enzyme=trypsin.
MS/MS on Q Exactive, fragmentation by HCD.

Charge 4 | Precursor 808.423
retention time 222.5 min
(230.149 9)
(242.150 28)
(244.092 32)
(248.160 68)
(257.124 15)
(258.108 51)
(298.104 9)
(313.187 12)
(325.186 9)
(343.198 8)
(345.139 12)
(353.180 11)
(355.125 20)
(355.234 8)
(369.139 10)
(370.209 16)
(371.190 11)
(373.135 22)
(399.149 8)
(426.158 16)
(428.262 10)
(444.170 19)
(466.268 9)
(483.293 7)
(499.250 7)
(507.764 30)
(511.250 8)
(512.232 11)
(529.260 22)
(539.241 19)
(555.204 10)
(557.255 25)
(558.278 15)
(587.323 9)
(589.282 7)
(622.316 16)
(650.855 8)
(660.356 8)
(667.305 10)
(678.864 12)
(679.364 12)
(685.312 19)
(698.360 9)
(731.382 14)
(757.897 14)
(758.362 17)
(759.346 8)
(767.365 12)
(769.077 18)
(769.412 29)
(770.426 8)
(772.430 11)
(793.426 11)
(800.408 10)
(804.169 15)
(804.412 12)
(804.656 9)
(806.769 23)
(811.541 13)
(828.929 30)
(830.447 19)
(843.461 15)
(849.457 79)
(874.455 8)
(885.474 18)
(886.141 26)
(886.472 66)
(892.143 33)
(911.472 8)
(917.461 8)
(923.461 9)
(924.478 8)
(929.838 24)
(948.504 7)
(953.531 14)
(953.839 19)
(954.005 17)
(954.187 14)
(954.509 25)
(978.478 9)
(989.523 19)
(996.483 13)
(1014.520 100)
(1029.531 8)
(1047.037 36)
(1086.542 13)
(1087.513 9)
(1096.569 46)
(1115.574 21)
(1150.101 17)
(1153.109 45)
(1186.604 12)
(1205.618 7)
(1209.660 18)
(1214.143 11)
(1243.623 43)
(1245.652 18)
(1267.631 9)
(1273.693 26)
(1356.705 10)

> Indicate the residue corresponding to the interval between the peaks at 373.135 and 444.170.
The gap equals 71.035 and corresponds to alanine (A), which has a residue mass of 71.037.

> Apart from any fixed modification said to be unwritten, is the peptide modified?
No modifications to list.

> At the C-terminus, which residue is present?
Lysine, i.e. K.

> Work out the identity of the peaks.
230.149 y2-H2O, 242.150 int(LQ), 244.092 b3, 248.160 y2, 257.124 int(QGA), 258.108 int(GEA), 313.187 int(ALQ), 343.198 int(LAAS), 345.139 a4, 355.125 b4-H2O, 355.234 int(GAIL), 370.209 int(ALQG), 371.190 int(GEAL), 373.135 b4, 426.158 b5-H2O, 444.170 b5, 499.250 y9-NH3^2+, 507.764 y9^2+, 529.260 a6, 539.241 b6-H2O, 557.255 b6, 589.282 y5, 622.316 y12^2+, 667.305 b7-H2O, 678.864 y13^2+, 679.364 y13^2+ isotope, 685.312 b7, 698.360 y21^3+, 757.897 y15^2+, 769.077 y23^3+, 769.412 y23^3+ isotope, 804.169 precursor-NH3^4+, 806.769 y24^3+, 828.929 y17^2+, 830.447 y25^3+, 849.457 y26^3+, 885.474 y18^2+, 892.143 y27^3+, 917.461 y8, 929.838 y28^3+, 954.005 y19^2+, 954.509 y19^2+ isotope, 989.523 y20^2+, 1014.520 y9, 1047.037 y21^2+, 1096.569 y22^2+, 1115.574 y10, 1153.109 y23^2+, 1186.604 y11, 1209.660 y24^2+, 1243.623 y12, 1273.693 y26^2+, 1356.705 y13

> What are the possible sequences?
GEGEALQGAILVDAHLAASAIGATPTARPEDTK 99%

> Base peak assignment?
m/z 1014.520, ion y9, the last 9 residues (PTARPEDTK), charge 1+.